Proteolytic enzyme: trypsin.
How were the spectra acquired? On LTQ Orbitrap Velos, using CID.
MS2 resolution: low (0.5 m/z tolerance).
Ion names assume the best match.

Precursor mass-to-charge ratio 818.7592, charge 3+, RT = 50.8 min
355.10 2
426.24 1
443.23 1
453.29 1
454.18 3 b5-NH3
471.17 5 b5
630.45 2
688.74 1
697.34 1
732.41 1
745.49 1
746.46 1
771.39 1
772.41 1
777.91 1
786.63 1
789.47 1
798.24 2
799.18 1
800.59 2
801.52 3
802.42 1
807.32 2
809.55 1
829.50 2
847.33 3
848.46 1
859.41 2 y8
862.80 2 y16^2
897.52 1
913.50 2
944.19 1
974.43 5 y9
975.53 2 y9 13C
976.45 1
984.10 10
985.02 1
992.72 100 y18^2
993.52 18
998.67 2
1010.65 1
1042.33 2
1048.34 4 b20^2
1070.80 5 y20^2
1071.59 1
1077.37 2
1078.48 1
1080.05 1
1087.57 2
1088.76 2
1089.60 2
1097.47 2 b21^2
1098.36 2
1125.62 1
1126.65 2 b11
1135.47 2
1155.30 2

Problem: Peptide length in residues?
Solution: Number of residues: 23.

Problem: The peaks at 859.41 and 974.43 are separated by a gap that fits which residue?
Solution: The match is aspartate (D): gap 115.02, residue mass 115.03.

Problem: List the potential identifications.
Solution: ANEGVPYAKPVQILDNDGNVVNK [0.99]

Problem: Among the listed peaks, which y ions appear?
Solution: y8, y9, y16, y18 and y20.

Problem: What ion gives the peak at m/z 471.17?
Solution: Peak at m/z 471.17, assigned b5: the first 5 residues (ANEGV), charge 1+.

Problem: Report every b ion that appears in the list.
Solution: b5, b11, b20 and b21.

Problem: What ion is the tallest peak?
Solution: The peak at m/z 992.72 comes from y18^2, that is, the last 18 residues (PYAKPVQILDNDGNVVNK), charge 2+.